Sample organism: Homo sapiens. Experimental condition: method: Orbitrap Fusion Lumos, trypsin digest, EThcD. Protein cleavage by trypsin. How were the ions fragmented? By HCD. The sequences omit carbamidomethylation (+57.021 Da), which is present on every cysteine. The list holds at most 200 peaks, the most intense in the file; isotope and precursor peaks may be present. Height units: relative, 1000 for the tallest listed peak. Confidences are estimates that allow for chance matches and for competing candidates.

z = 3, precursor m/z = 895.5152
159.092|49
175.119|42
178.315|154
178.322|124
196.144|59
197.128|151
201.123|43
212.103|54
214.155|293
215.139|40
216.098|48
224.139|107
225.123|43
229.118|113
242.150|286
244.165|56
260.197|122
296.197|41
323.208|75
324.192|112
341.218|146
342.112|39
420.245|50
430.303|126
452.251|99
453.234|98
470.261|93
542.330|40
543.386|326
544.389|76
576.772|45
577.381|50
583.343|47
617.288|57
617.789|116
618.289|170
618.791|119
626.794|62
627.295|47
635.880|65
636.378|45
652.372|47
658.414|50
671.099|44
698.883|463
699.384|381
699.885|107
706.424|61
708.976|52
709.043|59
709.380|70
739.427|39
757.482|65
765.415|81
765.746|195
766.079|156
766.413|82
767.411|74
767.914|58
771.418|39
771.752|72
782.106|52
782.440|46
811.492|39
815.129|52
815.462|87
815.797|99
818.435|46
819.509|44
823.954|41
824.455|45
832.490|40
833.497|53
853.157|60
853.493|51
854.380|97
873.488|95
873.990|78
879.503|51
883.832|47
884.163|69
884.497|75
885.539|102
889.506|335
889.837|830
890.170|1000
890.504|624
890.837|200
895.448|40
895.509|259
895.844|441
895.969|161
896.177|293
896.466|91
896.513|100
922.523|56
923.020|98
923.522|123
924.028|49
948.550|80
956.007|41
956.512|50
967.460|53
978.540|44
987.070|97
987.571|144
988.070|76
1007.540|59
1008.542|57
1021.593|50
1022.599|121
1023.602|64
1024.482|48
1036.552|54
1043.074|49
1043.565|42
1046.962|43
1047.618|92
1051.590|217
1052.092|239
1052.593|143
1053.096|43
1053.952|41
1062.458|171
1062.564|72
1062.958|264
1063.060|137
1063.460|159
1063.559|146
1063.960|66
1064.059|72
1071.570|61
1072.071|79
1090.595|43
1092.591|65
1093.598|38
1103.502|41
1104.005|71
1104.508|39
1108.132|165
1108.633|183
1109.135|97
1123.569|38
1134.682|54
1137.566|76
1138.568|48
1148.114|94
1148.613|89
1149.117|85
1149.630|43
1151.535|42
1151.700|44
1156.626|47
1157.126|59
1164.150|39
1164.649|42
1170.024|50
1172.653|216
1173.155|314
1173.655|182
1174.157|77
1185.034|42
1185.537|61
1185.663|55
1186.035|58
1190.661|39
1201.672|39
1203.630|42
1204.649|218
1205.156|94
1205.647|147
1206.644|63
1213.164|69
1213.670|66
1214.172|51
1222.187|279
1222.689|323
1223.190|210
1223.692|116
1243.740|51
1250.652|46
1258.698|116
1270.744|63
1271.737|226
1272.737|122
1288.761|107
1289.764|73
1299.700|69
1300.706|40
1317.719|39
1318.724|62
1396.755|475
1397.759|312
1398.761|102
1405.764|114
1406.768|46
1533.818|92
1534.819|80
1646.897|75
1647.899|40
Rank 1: QLVEIEKVVLHPNYHQVDIGLIK [strong, 90%]
Theoretical neutral mass: 2683.5061 Da
Organism: Homo sapiens
Stretches of unproven order: Q1-L2, I22-K23
Interpreted peaks: 201.123 (internal-VE-CO); 212.103 (internal-PN); 214.155 (a2+); 224.139 (b2-H2O+); 225.123 (b2-NH3+); 229.118 (internal-VE); 242.150 (b2+); 260.197 (y2+); 323.208 (b3-H2O+); 324.192 (b3-NH3+); 341.218 (b3+); 430.303 (y4+); 452.251 (b4-H2O+); 453.234 (b4-NH3+); 470.261 (b4+); 543.386 (y5+); 544.389 (y5+ iso1); 583.343 (b5+); 635.880 (b11-H2O++); 636.378 (b11-H2O++ iso1); 658.414 (y6+); 698.883 (y12++); 699.384 (y12++ iso1); 699.885 (y12++ iso2); 757.482 (y7+); 782.106 (y20+++); 782.440 (y20+++ iso1); 815.129 (y21+++); 815.462 (y21+++ iso1); 815.797 (y21+++ iso2); 823.954 (y14++); 824.455 (y14++ iso1); 873.488 (y15++); 873.990 (y15++ iso1); 885.539 (y8+); 889.506 (prec-H2O+++); 889.837 (prec-NH3+++); 890.170 (prec-NH3+++ iso1); 890.504 (prec-NH3+++ iso2); 890.837 (prec-NH3+++ iso3); 895.509 (prec+++); 895.844 (prec+++ iso1); 896.177 (prec+++ iso2); 896.513 (prec+++ iso3); 922.523 (b8-NH3+); 923.020 (y16++); 923.522 (y16++ iso1); 924.028 (y16++ iso2); 956.007 (b16-NH3++); 956.512 (b16-NH3++ iso1); 987.070 (y17++); 987.571 (y17++ iso1); 988.070 (y17++ iso2); 1021.593 (b9-NH3+); 1022.599 (y9+); 1023.602 (y9+ iso1); 1043.074 (y18-NH3++); 1051.590 (y18++); 1052.092 (y18++ iso1); 1052.593 (y18++ iso2); 1053.096 (y18++ iso3); 1062.564 (b18-H2O++); 1063.060 (b18-NH3++); 1063.559 (b18-NH3++ iso1); 1064.059 (b18-NH3++ iso2); 1071.570 (b18++); 1072.071 (b18++ iso1); 1108.132 (y19++); 1108.633 (y19++ iso1); 1109.135 (y19++ iso2); 1134.682 (b10-NH3+); 1148.114 (b20-NH3++); 1148.613 (b20-NH3++ iso1); 1149.117 (b20-NH3++ iso2); 1151.700 (b10+); 1156.626 (b20++); 1157.126 (b20++ iso1); 1164.150 (y20-NH3++); 1164.649 (y20-NH3++ iso1); 1172.653 (y20++); 1173.155 (y20++ iso1); 1173.655 (y20++ iso2); 1174.157 (y20++ iso3); 1185.663 (y10+); 1204.649 (b21-NH3++); 1205.156 (b21-NH3++ iso1); 1205.647 (b21-NH3++ iso2); 1213.164 (b21++); 1213.670 (b21++ iso1); 1214.172 (b21++ iso2); 1222.187 (y21++); 1222.689 (y21++ iso1); 1223.190 (y21++ iso2); 1223.692 (y21++ iso3); 1270.744 (b11-H2O+); 1271.737 (b11-NH3+); 1272.737 (b11-NH3+ iso1); 1288.761 (b11+); 1289.764 (b11+ iso1); 1299.700 (y11+); 1300.706 (y11+ iso1); 1396.755 (y12+); 1397.759 (y12+ iso1); 1398.761 (y12+ iso2); 1533.818 (y13+); 1534.819 (y13+ iso1); 1646.897 (y14+); 1647.899 (y14+ iso1)